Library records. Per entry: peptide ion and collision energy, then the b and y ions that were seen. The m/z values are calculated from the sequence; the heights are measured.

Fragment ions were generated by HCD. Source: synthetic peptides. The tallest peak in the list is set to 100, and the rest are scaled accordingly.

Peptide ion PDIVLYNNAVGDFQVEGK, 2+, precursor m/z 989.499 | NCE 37
213.087 | 100 (b2)
326.171 | 85 (b3)
425.239 | 27 (b4)
879.421 | 19 (y8)
204.134 | 14 (y2)
432.245 | 12 (y4)
333.177 | 11 (y3)
707.372 | 11 (y6)
538.324 | 7 (b5)
978.489 | 7 (y9)
560.304 | 6 (y5)
1049.526 | 5 (y10)
1277.612 | 5 (y12)
147.113 | 4 (y1)
822.399 | 2 (y7)
1163.569 | 2 (y11)
701.387 | 1 (b6)

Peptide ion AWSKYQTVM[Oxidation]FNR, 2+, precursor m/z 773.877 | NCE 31
1074.504 | 100 (y8)
911.440 | 66 (y7)
645.319 | 58 (y10++)
258.124 | 54 (b2)
783.382 | 45 (y6)
636.314 | 40 (b5)
601.803 | 36 (y9++)
1289.631 | 34 (y10)
345.156 | 21 (b3)
583.266 | 19 (y4)
682.334 | 18 (y5)
436.230 | 15 (y3)
738.359 | 13 (y11++)
175.119 | 12 (y1)
764.373 | 12 (b6)
1202.599 | 12 (y9)
289.162 | 7 (y2)
473.251 | 7 (b4)
865.420 | 3 (b7)
964.489 | 3 (b8)

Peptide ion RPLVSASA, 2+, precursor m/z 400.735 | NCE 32
624.383 | 100 (b6)
177.087 | 83 (y2)
553.346 | 57 (b5)
466.314 | 35 (b4)
711.415 | 29 (b7)
367.245 | 25 (b3)
254.161 | 8 (b2)
248.124 | 2 (y3)
312.695 | 2 (b6++)
356.211 | 2 (b7++)
277.176 | 1 (b5++)

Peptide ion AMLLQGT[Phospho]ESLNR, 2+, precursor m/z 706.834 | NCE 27
316.169 | 100 (b3)
856.356 | 77 (y7)
203.085 | 59 (b2)
1097.499 | 49 (y9)
549.253 | 34 (y9++)
489.278 | 28 (y4)
492.711 | 23 (y8++)
429.253 | 22 (b4)
1210.583 | 22 (y10)
605.795 | 21 (y10++)
618.321 | 18 (y5)
984.415 | 16 (y8)
175.119 | 15 (y1)
289.162 | 14 (y2)
402.246 | 12 (y3)
557.312 | 10 (b5)

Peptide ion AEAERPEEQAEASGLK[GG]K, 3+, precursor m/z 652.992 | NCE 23
878.945 | 100 (y15++)
620.776 | 88 (b11++)
646.388 | 88 (y5)
717.425 | 74 (y6)
556.254 | 68 (b10++)
656.294 | 61 (b12++)
520.736 | 54 (b9++)
201.087 | 46 (b2)
846.468 | 43 (y7)
559.356 | 41 (y4)
917.505 | 24 (y8)
699.810 | 22 (b13++)
1040.464 | 18 (b9)
912.406 | 17 (b8)
843.426 | 15 (y14++)
459.256 | 14 (y8++)
557.268 | 14 (b5)
1111.501 | 14 (b10)
905.932 | 11 (b16++)
272.124 | 9 (b3)
423.738 | 9 (y7++)
700.854 | 9 (y12++)
147.113 | 8 (y1)
389.251 | 8 (y2)
502.335 | 8 (y3)
778.905 | 8 (y13++)
359.216 | 7 (y6++)
456.707 | 6 (b8++)
523.285 | 6 (y9++)
783.363 | 6 (b7)
1240.544 | 5 (b11)
728.321 | 4 (b14++)
943.466 | 4 (y16++)
323.698 | 3 (y5++)
401.167 | 3 (b4)
587.807 | 3 (y10++)
784.863 | 3 (b15++)
1045.564 | 1 (y9)

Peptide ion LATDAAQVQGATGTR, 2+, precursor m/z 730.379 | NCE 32
690.353 | 100 (y7)
789.421 | 81 (y8)
917.480 | 70 (y9)
988.517 | 67 (y10)
562.294 | 65 (y6)
185.128 | 37 (b2)
1059.554 | 26 (y11)
1174.581 | 20 (y12)
434.236 | 19 (y4)
1275.629 | 15 (y13)
401.203 | 14 (b4)
472.240 | 14 (b5)
333.188 | 13 (y3)
286.176 | 9 (b3)
505.273 | 9 (y5)
543.277 | 9 (b6)
671.336 | 8 (b7)
175.119 | 6 (y1)
770.404 | 4 (b8)
276.167 | 3 (y2)
1346.666 | 3 (y14)
638.318 | 2 (y13++)
459.244 | 1 (y9++)

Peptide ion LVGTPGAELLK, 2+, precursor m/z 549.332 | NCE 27
885.504 | 100 (y9)
727.435 | 86 (y7)
213.160 | 46 (b2)
371.229 | 16 (b4)
364.221 | 10 (y7++)
270.181 | 9 (b3)
984.572 | 7 (y10)
828.483 | 4 (y8)
630.382 | 3 (y6)
147.113 | 2 (y1)
373.281 | 2 (y3)
414.745 | 2 (y8++)
492.790 | 1 (y10++)

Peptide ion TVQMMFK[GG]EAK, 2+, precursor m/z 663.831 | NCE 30
998.480 | 100 (y7)
1126.538 | 87 (y8)
867.439 | 77 (y6)
555.260 | 61 (b8++)
736.399 | 56 (y5)
329.182 | 51 (b3)
201.123 | 47 (b2)
1109.512 | 46 (b8)
589.330 | 34 (y4)
147.113 | 21 (y1)
218.150 | 18 (y2)
460.222 | 15 (b4)
563.773 | 15 (y8++)
347.193 | 10 (y3)
434.223 | 6 (y6++)
613.307 | 5 (y9++)
368.703 | 3 (y5++)

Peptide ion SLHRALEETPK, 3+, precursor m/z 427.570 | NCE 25
540.793 | 100 (y9++)
244.166 | 11 (y2)
519.272 | 10 (b9++)
472.264 | 9 (y8++)
201.123 | 8 (b2)
468.749 | 8 (b8++)
603.298 | 5 (y5)
339.706 | 4 (b6++)
404.227 | 4 (b7++)
597.336 | 4 (y10++)
147.113 | 3 (y1)
283.164 | 3 (b5++)
345.213 | 3 (y3)
474.256 | 3 (y4)
247.645 | 2 (b4++)
338.182 | 2 (b3)
565.320 | 2 (b5)
716.383 | 1 (y6)
787.420 | 1 (y7)

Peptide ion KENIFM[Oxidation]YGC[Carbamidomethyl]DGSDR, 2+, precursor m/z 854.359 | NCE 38
434.199 | 100 (y4)
175.119 | 56 (y1)
929.342 | 49 (y8)
766.278 | 34 (y7)
258.145 | 18 (b2)
372.188 | 12 (b3)
1223.446 | 11 (y10)
485.272 | 8 (b4)
709.257 | 8 (y6)
1076.377 | 8 (y9)
549.226 | 7 (y5)
290.146 | 6 (y2)
1336.530 | 4 (y11)
632.340 | 3 (b5)
942.439 | 3 (b7)
1274.518 | 3 (b10)

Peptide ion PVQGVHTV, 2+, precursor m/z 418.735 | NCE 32
110.071 | 100 (imm(H))
197.128 | 72 (b2)
356.193 | 70 (y3)
739.410 | 50 (y7)
640.341 | 41 (y6)
309.672 | 37 (b6++)
219.134 | 34 (y2)
382.208 | 32 (b4)
325.187 | 29 (b3)
512.283 | 29 (y5)
481.277 | 25 (b5)
618.336 | 14 (b6)
118.086 | 12 (y1)
228.134 | 11 (y4++)
360.195 | 10 (b7++)
455.261 | 6 (y4)